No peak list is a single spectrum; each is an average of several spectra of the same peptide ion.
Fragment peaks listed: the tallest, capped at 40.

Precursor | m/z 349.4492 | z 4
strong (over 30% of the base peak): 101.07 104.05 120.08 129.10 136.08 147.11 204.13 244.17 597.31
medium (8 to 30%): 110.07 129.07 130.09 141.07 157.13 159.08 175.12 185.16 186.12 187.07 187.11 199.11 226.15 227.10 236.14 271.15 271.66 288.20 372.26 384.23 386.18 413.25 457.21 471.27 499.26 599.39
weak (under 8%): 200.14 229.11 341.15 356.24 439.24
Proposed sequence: ADNRLPENLKPK
ID confidence: 0.99
Other contenders: none close
Mods: none
Monoisotopic mass: 1393.7678 Da
Cleavages seen: 7 of 11
Protein match: Glucokinase (glk, P0A6V8)
Matched peaks:
129.10,y1-H2O
130.09,y1-NH3
147.11,y1
159.08,a2
187.07,b2
226.15,y2-H2O
229.11,b4++
244.17,y2
341.15,PEN internal
372.26,y3
384.23,NRL internal
386.18,DNR internal
413.25,y7++
457.21,b4
499.26,DNRL internal
599.39,y5

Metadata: The sample was taken from Escherichia coli. Fragmentation | HCD.